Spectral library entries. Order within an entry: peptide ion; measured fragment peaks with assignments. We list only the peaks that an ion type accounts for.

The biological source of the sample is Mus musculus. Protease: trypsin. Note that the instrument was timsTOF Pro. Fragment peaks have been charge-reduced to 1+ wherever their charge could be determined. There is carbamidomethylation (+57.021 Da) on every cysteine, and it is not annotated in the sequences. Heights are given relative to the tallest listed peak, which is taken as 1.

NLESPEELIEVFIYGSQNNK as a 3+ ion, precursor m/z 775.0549
228.136 Th / 0.05 b2
261.157 Th / 0.03 y2
340.149 Th / 0.03 b3-NH3
356.144 Th / 0.06 internal-PEE
357.175 Th / 0.06 b3
375.199 Th / 0.04 y3
443.176 Th / 0.03 internal-ESPE
444.207 Th / 0.04 b4
469.228 Th / 0.07 internal-PEEL
503.255 Th / 0.03 y4
582.313 Th / 0.06 internal-PEELI
590.290 Th / 0.12 y5
629.298 Th / 0.04 y6-H2O
630.281 Th / 0.05 y6-NH3
647.310 Th / 0.67 y6
711.357 Th / 0.03 internal-PEELIE
781.332 Th / 0.07 b7-H2O
793.348 Th / 0.08 y7-NH3
799.347 Th / 0.17 b7
810.373 Th / 1.00 y7
884.433 Th / 0.02 a8
894.418 Th / 0.03 b8-H2O
895.405 Th / 0.08 b8-NH3
912.431 Th / 0.22 b8
923.455 Th / 0.32 y8
1007.491 Th / 0.02 b9-H2O
1025.514 Th / 0.07 b9
1070.525 Th / 0.23 y9
1136.540 Th / 0.03 b10-H2O
1154.556 Th / 0.15 b10
1169.588 Th / 0.03 y10
1253.621 Th / 0.14 b11
1298.642 Th / 0.04 y11
1879.951 Th / 0.06 y16
Posterior probability: 99%